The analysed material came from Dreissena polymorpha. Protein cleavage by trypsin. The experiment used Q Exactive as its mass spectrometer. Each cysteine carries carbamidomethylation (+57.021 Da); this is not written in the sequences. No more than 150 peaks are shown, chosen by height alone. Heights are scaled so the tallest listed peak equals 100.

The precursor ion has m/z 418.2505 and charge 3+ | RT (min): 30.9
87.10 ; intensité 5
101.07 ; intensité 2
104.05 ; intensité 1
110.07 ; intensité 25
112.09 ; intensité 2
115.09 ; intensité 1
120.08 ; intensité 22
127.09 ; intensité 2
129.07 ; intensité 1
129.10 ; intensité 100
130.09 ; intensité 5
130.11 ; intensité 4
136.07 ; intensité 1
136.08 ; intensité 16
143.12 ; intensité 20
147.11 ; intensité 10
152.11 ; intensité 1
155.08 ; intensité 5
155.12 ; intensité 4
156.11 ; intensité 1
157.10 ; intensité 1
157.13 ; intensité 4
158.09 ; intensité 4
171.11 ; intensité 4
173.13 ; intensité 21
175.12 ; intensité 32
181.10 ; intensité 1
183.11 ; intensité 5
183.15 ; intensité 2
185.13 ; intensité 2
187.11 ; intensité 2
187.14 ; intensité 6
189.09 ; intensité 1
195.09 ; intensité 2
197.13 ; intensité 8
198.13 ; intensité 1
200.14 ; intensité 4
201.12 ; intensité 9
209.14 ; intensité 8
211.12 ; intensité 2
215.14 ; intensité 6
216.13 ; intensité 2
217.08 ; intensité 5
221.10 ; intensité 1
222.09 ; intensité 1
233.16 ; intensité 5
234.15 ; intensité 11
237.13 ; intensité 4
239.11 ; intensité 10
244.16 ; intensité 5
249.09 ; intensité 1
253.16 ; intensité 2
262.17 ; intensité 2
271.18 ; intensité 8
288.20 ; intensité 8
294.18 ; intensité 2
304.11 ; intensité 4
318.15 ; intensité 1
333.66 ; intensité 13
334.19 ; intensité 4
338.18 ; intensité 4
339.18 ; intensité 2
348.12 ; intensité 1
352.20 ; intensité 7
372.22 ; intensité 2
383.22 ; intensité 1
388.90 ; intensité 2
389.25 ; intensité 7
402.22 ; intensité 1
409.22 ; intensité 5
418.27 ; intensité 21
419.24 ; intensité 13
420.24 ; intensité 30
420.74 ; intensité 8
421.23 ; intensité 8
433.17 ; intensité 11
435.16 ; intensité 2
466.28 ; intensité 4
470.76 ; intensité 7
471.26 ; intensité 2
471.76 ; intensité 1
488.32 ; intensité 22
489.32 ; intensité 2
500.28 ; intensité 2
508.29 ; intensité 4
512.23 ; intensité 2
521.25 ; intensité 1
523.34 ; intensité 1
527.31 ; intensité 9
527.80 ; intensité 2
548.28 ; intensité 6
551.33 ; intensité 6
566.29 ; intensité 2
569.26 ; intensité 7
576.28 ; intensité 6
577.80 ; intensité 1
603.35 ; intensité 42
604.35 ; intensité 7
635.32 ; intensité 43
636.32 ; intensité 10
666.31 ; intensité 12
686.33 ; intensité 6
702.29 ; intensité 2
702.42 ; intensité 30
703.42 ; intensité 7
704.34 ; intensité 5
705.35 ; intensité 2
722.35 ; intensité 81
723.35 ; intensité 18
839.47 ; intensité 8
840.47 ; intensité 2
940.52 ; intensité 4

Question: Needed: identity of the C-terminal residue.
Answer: R (arginine).

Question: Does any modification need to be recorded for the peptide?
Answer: Modifications to report: none.

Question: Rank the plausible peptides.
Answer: AKLTHVDVTLR - 99%

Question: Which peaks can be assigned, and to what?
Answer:
m/z 175.12: y1
m/z 288.20: y2
m/z 389.25: y3
m/z 488.32: y4
m/z 603.35: y5
m/z 702.42: y6
m/z 839.47: y7
m/z 420.24: y7 2+
m/z 940.52: y8
m/z 470.76: y8 2+
m/z 527.31: y9 2+
m/z 200.14: b2
m/z 551.33: b5
m/z 383.22: b7 2+
m/z 158.09: y1-NH3
m/z 271.18: y2-NH3
m/z 372.22: y3-NH3
m/z 183.11: b2-NH3
m/z 334.19: int LTH-H2O
m/z 338.18: int THV
m/z 352.20: int LTH
m/z 110.07: imm(H)
m/z 112.09: imm(R-NH3)
m/z 420.74: y7 2+ 13C
m/z 471.26: y8 2+ 13C
m/z 471.76: y8 2+ 13C2
m/z 489.32: y4 13C
m/z 527.80: y9 2+ 13C
m/z 604.35: y5 13C
m/z 703.42: y6 13C

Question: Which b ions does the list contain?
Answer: b2, b5 and b7.

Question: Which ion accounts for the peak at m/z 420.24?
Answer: The ion at m/z 420.24 is y7 2+, corresponding to the last 7 residues (HVDVTLR), charge 2+.

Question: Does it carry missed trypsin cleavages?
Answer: After K2; 1 in total.